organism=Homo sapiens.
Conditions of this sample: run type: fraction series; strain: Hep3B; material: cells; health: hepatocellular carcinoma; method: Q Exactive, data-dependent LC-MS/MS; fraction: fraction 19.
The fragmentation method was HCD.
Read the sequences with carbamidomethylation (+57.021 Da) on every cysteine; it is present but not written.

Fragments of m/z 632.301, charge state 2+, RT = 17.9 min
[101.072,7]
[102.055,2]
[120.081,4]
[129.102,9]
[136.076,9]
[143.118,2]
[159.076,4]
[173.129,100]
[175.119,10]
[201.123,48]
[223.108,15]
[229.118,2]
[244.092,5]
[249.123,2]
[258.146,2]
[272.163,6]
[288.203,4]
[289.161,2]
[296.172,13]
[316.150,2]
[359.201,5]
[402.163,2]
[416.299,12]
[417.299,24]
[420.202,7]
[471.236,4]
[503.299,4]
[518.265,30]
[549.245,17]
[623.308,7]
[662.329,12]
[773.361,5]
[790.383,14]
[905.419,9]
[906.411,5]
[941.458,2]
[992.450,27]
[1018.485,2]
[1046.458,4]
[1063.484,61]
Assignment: TVASDQIEMNR
Match probability: 0.99
Runners-up: none
Modified residues: none | Molecular formula: C50H86N16O20S | Calculated monoisotopic mass: 1262.5925 Da | Explained intensity: 68% | From protein: Cytospin-A (SPECC1L, Q69YQ0) | Species: Homo sapiens | Measured neutral mass: 1262.587 Da | Residues whose order the peaks leave open: T1-V2
Fragment ions: 101.072 immonium Q, 102.055 immonium E, 159.076 internal AS, 173.129 a2, 175.119 y1, 201.123 b2, 244.092 internal DQ, 258.146 internal VAS, 272.163 b3, 289.161 y2, 402.163 internal ASDQ, 420.202 y3, 549.245 y4, 662.329 y5, 773.361 y6-NH3, 790.383 y6, 905.419 y7, 992.450 y8, 1046.458 y9-NH3, 1063.484 y9